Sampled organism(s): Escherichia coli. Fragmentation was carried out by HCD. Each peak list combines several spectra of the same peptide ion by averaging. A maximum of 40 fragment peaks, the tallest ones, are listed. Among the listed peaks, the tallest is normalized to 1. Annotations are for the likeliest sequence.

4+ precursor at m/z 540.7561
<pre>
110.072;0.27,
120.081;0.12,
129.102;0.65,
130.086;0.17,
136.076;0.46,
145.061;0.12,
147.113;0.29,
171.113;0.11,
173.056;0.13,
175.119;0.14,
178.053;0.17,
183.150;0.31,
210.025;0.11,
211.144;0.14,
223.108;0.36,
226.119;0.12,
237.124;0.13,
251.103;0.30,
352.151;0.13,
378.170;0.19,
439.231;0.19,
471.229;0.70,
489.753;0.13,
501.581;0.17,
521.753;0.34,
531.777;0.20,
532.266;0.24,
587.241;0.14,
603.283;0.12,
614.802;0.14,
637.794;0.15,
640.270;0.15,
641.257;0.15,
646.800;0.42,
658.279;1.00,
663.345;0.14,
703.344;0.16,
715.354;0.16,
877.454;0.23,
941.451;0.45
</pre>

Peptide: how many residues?
A total of 20 residues.

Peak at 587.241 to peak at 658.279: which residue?
The peaks are 71.038 apart, matching alanine (A) with residue mass 71.037.

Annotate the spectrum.
147.11 y1, 715.35 y6, 941.45 y8, 471.23 y8 2+, 521.75 y9 2+, 603.28 y10 2+, 646.80 y11 2+, 703.34 y12 2+, 501.58 y13 3+, 173.06 b2, 587.24 b6, 658.28 b7, 378.17 b8 2+, 129.10 y1-H2O, 130.09 y1-NH3, 877.45 y8-CH4SO, 439.23 y8-CH4SO 2+, 489.75 y9-CH4SO 2+, 614.80 y11-CH4SO 2+, 637.79 y11-H2O 2+, 640.27 b7-H2O, 641.26 b7-NH3, 145.06 a2, 183.15 int. PL-CO, 211.14 int. PL, 223.11 int. SY-CO, 226.12 int. GAP, 251.10 int. SY, 352.15 int. SYT, 110.07 imm. H, 136.08 imm. Y

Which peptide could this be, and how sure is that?
DGDNKGAPLSYTPEHM[Oxidation]VNAK (prob. 99%)